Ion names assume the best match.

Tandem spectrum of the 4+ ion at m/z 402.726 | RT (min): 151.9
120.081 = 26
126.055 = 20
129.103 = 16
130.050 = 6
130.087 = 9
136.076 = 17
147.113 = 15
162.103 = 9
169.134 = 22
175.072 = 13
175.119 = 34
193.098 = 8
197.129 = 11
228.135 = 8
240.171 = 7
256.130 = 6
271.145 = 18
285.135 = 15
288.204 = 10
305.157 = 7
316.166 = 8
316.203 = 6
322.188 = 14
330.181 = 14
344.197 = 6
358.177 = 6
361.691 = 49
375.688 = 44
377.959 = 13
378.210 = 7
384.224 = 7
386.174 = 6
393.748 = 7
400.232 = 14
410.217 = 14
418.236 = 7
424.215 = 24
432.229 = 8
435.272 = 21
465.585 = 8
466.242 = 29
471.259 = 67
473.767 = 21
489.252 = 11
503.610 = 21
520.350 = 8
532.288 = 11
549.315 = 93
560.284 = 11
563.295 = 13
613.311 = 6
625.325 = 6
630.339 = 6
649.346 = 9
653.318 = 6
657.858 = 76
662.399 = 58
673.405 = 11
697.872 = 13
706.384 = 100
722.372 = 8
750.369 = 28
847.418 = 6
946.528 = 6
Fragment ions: 175.119 is y1 +R, 322.188 is y2 +F, 435.272 is y3 +L, 549.315 is y4 +N, 662.399 is y5 +I, 400.232 is y6^2 +H, 946.528 is y7 +F, 473.767 is y7^2, 657.858 is y10^2 +PRD, 706.384 is y11^2 +P, 471.259 is y11^3, 503.610 is y12^3 +P, 377.959 is y12^4, 197.129 is b2 +VP, 316.166 is b8^3, 532.288 is y4-NH3, 649.346 is y10-NH3^2, 697.872 is y11-NH3^2, 169.134 is a2, 228.135 is int(IN), 285.135 is int(FH), 466.242 is int(PPRD), 563.295 is int(PPPRD), 613.311 is int(PPRDF), 653.318 is int(PRDFH), 750.369 is int(PPRDFH), 120.081 is immonium F, 378.210 is y12^4 M+1
Assignment: VPPPRDFHINLFR
Confidence: 99%
Chemical formula: C76H114N22O17; Source protein: Complement C2 (C2, P06681); Neutral mass: 1606.875 Da; Order not shown by the fragments: P4-D6

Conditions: Sample source (organism): Homo sapiens. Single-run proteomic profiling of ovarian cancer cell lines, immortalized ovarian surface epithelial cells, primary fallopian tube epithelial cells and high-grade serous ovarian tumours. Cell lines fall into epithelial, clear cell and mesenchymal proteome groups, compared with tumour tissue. Recorded for this sample: material: high-grade serous ovarian tumour tissue; clinical group: high-grade serous ovarian cancer. The protein sample was treated with trypsin for digestion. Fragmentation type: HCD.